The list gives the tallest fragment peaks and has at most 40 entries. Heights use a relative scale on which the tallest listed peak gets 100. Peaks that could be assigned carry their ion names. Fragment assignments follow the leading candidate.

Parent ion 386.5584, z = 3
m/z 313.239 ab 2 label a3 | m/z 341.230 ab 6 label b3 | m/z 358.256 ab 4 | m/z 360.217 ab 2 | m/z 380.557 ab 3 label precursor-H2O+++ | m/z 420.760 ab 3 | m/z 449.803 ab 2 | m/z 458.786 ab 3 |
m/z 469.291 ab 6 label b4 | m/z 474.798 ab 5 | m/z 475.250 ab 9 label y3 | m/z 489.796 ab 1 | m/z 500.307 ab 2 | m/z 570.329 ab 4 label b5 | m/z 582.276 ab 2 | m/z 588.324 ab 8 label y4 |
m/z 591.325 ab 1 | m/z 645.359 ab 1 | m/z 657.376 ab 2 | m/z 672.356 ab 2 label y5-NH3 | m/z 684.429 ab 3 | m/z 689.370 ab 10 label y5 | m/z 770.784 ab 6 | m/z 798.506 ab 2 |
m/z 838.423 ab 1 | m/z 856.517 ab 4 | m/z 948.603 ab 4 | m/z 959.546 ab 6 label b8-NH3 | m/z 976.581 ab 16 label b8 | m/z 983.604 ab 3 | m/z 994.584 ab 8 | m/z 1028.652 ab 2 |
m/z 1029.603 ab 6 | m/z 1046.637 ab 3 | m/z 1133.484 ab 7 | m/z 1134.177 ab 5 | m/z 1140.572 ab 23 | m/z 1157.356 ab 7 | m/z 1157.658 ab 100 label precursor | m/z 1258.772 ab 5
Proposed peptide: RLAQTLRHY
P(correct): 99%
PTMs: none
Elemental formula: C51H84N18O13
Monoisotopic mass: 1156.6465 Da
Error: +5.9 ppm
Share of listed intensity explained: 60%
Bonds covered: 5 of 8
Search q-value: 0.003
Protein's organism: Homo sapiens
Precursor neutral mass: 1156.653 Da
Residues whose order the peaks leave open: R1-A3, R7-H8

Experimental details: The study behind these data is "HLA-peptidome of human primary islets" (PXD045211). The biological source of the sample is Homo sapiens. Islets lysed by bead beating in IGEPAL buffer; HLA-I complexes immunoprecipitated with W6/32 beads, peptides acid-eluted, 5 kDa filtered, C18 cleaned; nanoElute Aurora C18 60 min gradient on timsTOF SCP, DDA-PASEF. Recorded for this sample: material: pancreatic islets; clinical group: non-diabetic donor; treatment: none (untreated); extract: HLA class I-bound peptides (W6/32 immunoprecipitation). The peptides under study were measured in the absence of a protease digestion step. Recorded on timsTOF SCP.